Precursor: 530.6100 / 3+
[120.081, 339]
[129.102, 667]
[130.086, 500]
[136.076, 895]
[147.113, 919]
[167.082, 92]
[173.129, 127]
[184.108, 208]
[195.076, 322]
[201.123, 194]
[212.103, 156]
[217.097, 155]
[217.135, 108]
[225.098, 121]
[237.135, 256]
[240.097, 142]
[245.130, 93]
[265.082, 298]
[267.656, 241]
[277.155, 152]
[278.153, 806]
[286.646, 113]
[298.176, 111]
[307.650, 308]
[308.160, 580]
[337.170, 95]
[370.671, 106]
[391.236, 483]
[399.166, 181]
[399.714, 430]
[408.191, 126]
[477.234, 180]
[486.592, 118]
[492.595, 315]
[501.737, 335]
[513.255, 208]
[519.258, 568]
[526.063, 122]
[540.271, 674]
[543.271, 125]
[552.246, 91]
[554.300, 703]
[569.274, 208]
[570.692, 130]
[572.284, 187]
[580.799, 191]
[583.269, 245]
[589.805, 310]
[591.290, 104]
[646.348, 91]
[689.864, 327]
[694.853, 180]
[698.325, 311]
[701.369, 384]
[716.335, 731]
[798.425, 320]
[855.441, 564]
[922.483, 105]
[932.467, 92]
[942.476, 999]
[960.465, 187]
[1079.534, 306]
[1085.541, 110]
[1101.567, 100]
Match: NPSIVHSGPFYLMK
Assignment confidence: almost certain, 99%
Mods: none
Elemental formula: C74H112N18O19S
Matched intensity: 65%
Cleavages seen: 13 of 13
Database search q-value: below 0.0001
Protein's organism: Trichoplusia ni
Measured neutral mass: 1588.808 Da
Residues the ladder does not order: none
What each peak is:
120.081  Imm-F
129.102  y1-H2O
130.086  y1-NH3
136.076  Imm-Y
147.113  y1
173.129  internal SI-CO
184.108  a2
195.076  b2-NH3
201.123  internal SI
212.103  b2
217.135  internal PF-CO
225.098  internal HS
237.135  internal VH
245.130  internal PF
277.155  internal YL
278.153  y2
298.176  internal PSI
391.236  y3
399.714  y6^2+
408.191  internal PFY
492.595  y13^3+
540.271  y9^2+
554.300  y4
580.799  y10-H2O^2+
589.805  y10^2+
591.290  b11-H2O^2+
646.348  y11^2+
689.864  y12^2+
701.369  y5
798.425  y6
855.441  y7
942.476  y8
1079.534  y9

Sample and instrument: Sample origin: Trichoplusia ni. Sample conditions: strain: High Five cells; material: purified recombinant human UBR4/KCMF1/CALM1 complex with copurified insect proteins; extract: HisTrap affinity and size-exclusion purification. Protease: trypsin. The instrument in this experiment was Orbitrap Exploris 480; ions were fragmented by HCD.